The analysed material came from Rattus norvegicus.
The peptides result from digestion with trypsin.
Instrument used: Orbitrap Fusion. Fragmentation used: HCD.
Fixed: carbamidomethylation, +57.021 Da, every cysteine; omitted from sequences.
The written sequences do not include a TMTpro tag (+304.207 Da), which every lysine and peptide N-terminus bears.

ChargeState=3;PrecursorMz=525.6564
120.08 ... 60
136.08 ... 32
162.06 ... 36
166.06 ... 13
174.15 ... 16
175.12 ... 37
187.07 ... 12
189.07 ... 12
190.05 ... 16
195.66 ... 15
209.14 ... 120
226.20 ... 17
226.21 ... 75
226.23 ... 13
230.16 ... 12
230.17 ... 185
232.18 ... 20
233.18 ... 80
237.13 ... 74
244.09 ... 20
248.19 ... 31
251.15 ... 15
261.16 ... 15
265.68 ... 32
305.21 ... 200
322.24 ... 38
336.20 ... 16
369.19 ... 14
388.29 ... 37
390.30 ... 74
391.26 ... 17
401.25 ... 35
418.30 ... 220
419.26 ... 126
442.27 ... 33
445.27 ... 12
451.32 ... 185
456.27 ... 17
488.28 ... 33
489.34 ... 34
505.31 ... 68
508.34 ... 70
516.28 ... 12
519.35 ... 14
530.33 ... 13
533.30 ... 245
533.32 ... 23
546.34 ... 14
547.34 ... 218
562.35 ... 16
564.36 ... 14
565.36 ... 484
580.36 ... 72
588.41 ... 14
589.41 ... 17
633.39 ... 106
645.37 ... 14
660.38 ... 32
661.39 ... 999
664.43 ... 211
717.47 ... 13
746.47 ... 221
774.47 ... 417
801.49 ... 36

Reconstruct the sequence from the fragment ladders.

Converting the precursor at m/z 525.6564 (3+) to neutral mass gives 1573.947 Da.

The y series is read from the C-terminus and starts from water plus a proton (19.018):
y1 451.32: +432.30 = K(+304.21)
y2 508.34: +57.02 = G
y3 565.36: +57.02 = G
y4 664.43: +99.07 = V
y5 801.49: +137.06 = H
Delta mass, final y ion to intact peptide (MH+): 773.46 = residues not identified by this step

b-ion series, N-terminus onward, starting at 1.007 (a proton):
b1 418.30: +417.29 = L/I with the terminal +304.21
b2 547.34: +129.04 = E
b3 661.39: +114.05 = N
b4 774.47: +113.08 = L/I

Matched to IENIHVGGK, 1573.944 Da calc. Note that the steps do not separate L from I.

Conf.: 99%
Identified fragments: 451.32 = y1, 508.34 = y2, 565.36 = y3, 664.43 = y4, 801.49 = y5, 401.25 = y5++, 418.30 = b1, 547.34 = b2, 661.39 = b3, 774.47 = b4, 456.27 = b5++, 390.30 = a1, 519.35 = a2, 633.39 = a3, 746.47 = a4, 209.14 = int. HV-CO, 237.13 = int. HV, 244.09 = int. EN, 251.15 = int. IH, 305.21 = intact tag